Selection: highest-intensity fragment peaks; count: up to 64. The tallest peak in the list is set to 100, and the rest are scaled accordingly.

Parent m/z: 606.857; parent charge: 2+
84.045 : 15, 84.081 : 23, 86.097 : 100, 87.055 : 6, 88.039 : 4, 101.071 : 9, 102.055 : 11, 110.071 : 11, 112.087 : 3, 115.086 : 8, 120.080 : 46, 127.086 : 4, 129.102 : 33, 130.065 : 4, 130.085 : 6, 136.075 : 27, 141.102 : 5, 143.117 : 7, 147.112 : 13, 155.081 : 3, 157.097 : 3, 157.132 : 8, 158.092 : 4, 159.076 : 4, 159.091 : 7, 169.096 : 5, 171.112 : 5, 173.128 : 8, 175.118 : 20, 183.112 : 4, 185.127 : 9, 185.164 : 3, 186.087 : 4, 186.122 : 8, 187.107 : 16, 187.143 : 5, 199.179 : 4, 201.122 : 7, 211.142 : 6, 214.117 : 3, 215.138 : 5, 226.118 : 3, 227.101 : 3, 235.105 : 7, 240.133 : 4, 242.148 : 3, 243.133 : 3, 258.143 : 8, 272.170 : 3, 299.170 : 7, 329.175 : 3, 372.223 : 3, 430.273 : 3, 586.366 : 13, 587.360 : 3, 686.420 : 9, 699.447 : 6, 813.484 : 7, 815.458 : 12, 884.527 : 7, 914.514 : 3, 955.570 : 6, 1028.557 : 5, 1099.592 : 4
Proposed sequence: SGLAANIGVLAAR
Posterior probability: 99%
Modified residues: none
Matched intensity: 33%
Organism: Phaeodactylum tricornutum
Measured neutral mass: 1211.699 Da
Annotation: immonium L/I at 86.097, immonium N at 87.055, immonium R-NH3 at 112.087, y1-NH3 at 158.092, y1 at 175.118, b3-H2O at 240.133, GLA internal at 242.148, b3 at 258.143, ANI internal at 299.170, b4 at 329.175, y4 at 430.273, y6 at 586.366, y7 at 699.447, y8 at 813.484, y9 at 884.527, y10 at 955.570

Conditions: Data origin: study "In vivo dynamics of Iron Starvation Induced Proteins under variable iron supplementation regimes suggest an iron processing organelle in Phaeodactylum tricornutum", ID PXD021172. Sampled organism(s): Phaeodactylum tricornutum. Recorded for this sample: material: cells. The protease here was trypsin. Instrument for these spectra: Q Exactive Plus.